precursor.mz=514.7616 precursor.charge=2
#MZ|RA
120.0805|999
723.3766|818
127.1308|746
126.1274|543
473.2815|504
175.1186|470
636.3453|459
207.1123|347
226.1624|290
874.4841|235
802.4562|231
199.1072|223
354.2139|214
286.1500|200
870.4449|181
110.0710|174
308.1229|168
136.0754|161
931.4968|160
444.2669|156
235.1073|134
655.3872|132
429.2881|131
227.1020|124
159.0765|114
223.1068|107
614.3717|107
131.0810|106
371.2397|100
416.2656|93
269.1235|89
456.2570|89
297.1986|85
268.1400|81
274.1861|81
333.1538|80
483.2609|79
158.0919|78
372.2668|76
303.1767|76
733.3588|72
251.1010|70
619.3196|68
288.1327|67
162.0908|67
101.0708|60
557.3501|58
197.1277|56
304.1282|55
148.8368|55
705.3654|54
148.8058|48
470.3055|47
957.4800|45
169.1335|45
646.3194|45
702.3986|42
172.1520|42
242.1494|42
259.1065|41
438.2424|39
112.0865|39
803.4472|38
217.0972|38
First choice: ASFSYGLQR
Estimated confidence: 0.99
Chemical formula: C46H69N13O14
Calculated monoisotopic mass: 1027.5087 Da
Bond coverage: 8 of 8
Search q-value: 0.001
Source protein: Isocitrate dehydrogenase [NADP] (KCV87_23585, A0AA45L3U5)
Protein positions: 195-203
Neutral mass: 1027.509 Da
Residues whose order the peaks leave open: none
Marked peaks: 175.1186 = y(1), 303.1767 = y(2), 416.2656 = y(3), 473.2815 = y(4), 636.3453 = y(5), 723.3766 = y(6), 870.4449 = y(7), 957.4800 = y(8), 159.0765 = b(2), 158.0919 = y(1)-NH3, 286.1500 = y(2)-NH3, 456.2570 = y(4)-NH3, 619.3196 = y(5)-NH3, 705.3654 = y(6)-H2O, 288.1327 = b(3)-H2O, 131.0810 = a(2), 207.1123 = int. SF-CO, 217.0972 = int. SF-H2O, 223.1068 = int. SY-CO, 235.1073 = int. SF, 242.1494 = int. LQ, 251.1010 = int. SY, 308.1229 = int. SYG, 101.0708 = immonium Q, 112.0865 = immonium R-NH3, 120.0805 = immonium F, 136.0754 = immonium Y

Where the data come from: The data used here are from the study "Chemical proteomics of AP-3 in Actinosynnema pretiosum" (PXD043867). This one is from Actinosynnema pretiosum. Digestion enzyme: trypsin. Tandem mass spectra were obtained on Orbitrap Fusion Lumos by means of HCD fragmentation.